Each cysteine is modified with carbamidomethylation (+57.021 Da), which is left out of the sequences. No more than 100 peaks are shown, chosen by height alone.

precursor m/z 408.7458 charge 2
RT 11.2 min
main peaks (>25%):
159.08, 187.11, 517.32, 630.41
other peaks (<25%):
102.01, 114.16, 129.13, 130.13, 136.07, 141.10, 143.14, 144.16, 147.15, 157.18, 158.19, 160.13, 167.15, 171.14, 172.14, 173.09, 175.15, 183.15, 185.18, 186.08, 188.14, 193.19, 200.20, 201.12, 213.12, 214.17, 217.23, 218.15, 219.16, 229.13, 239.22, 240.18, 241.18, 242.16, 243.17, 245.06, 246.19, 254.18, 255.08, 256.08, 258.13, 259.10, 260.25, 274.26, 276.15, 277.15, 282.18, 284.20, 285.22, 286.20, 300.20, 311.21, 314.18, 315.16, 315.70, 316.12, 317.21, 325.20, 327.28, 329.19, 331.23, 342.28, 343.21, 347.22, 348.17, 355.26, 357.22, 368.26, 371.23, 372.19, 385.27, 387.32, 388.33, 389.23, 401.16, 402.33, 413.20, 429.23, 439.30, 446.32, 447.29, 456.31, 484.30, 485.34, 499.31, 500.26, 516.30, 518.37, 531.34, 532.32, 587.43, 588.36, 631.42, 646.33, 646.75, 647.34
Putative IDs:
- SVLAVAEK, 0.99
PTMs: none | Chemical formula: C36H65N9O12 | Backbone bonds with an ion: 6 of 7 | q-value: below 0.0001 | Protein: Thermosome (Nmar_1792, A9A3Y8) | Residues: 185-192 | Species: Nitrosopumilus maritimus | Measured neutral mass: 815.477 Da | Order not fixed by the main ion series: S1-V2
Interpreted peaks: y1-H2O = 129.13, y1 = 147.15, a2 = 159.08, b2 = 187.11, y2-H2O = 258.13, y2 = 276.15, b3 = 300.20, y3 = 347.22, b4 = 371.23, b4 M+1 = 372.19, y4-NH3 = 429.23, y4 = 446.32, y4 M+1 = 447.29, y5 = 517.32, y5 M+1 = 518.37, y6 = 630.41, y6 M+1 = 631.42

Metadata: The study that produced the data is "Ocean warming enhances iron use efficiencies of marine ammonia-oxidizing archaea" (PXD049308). Sample: Nitrosopumilus maritimus SCM1. The proteins had been digested by trypsin. For these measurements the instrument was Orbitrap Fusion. Low-resolution MS/MS; allow 0.5 m/z on fragment masses.